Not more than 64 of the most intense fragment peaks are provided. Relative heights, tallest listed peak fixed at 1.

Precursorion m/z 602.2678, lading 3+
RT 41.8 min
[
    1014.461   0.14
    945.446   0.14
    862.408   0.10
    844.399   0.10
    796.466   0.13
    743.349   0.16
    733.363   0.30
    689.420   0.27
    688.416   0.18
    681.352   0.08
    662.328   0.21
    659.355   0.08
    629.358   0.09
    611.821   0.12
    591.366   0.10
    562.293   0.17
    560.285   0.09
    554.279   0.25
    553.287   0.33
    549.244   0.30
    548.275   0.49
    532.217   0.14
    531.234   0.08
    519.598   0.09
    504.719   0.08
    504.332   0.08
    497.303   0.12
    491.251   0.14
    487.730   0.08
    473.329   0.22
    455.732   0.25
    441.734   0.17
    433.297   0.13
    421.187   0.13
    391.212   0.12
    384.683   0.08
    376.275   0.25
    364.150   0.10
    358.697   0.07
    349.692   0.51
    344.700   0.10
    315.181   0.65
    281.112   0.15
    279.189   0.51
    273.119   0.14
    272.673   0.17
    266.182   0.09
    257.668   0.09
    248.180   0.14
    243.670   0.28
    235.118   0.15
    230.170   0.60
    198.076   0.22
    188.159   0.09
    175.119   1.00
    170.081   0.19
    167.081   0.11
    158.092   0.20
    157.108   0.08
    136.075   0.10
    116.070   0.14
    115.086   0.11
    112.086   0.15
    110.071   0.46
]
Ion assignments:
| m/z | ion |
|---|---|
| 112.086 | R-NH3 immonium |
| 157.108 | y1-H2O+ |
| 158.092 | y1-NH3+ |
| 175.119 | y1+ |
| 230.170 | whole tag |
| 257.668 | b2++ |
| 273.119 | y2-NH3+ |
| 315.181 | b3++ |
| 349.692 | b4-H3PO4++ |
| 421.187 | y3+ |
| 487.730 | b6-H3PO4++ |
| 497.303 | b2-NH3+ |
| 531.234 | y4-H2O+ |
| 532.217 | y4-NH3+ |
| 549.244 | y4+ |
| 629.358 | b3+ |
| 662.328 | y5+ |
| 733.363 | y6+ |
| 844.399 | y7-H2O+ |
| 862.408 | y7+ |
| 945.446 | y8-CH4SO+ |
Matches: {"[+229.1629]-RQDS[+79.9663]M[+15.9949]EALQMDR": "secure, 99%"}
Modifications: a TMT 6/10/11-plex tag on the N-terminus, phosphorylation on S4 and oxidation on M5; Protein match: TRAF3-interacting protein 1 (TRAF3IP1, Q8TDR0); Measured neutral mass: 1803.782 Da; Stretches of unproven order: R1-Q2, S4-M5, M10-D11

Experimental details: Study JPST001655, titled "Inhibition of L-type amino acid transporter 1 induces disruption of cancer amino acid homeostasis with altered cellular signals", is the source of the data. The sample was taken from Homo sapiens. Phosphoproteomics of three human biliary tract cancer cell lines treated briefly with the LAT1 inhibitor JPH203 versus untreated controls. Cells were treated for 15 or 30 minutes to find immediate phosphorylation signaling changes. Protease used: trypsin. Recorded on Q Exactive.